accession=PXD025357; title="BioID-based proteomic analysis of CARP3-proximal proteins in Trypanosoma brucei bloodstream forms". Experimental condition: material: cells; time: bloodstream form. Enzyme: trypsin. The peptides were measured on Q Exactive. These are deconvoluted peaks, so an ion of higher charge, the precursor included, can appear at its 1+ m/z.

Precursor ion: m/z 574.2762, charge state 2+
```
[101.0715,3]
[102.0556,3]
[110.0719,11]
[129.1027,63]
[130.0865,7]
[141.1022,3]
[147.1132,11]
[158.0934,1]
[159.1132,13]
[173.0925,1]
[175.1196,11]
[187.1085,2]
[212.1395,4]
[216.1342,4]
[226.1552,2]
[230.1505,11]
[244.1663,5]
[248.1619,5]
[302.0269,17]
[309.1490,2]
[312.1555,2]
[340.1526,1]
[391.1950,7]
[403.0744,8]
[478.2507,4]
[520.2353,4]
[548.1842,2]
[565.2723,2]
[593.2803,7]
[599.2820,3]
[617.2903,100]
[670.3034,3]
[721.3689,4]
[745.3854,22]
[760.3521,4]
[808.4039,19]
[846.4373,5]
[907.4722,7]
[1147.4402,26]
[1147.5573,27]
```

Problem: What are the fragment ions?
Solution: y1 = 147.1132, y2 = 248.1619, y4 = 478.2507, y5 = 593.2803, y6 = 721.3689, y7 = 808.4039, y8 = 907.4722, b3 = 340.1526, b6 = 670.3034, y1-H2O = 129.1027, y1-NH3 = 130.0865, y2-H2O = 230.1505, a3 = 312.1555, prec-H2O++ = 565.2723, Q immonium = 101.0715, E immonium = 102.0556

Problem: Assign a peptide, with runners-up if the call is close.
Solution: (pyro)-QEVSKDETTK 0.99

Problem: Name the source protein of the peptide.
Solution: Ubiquitin-like 1-activating enzyme E1A (Tb09.211.3610, Q38DE8), residues 931 to 940.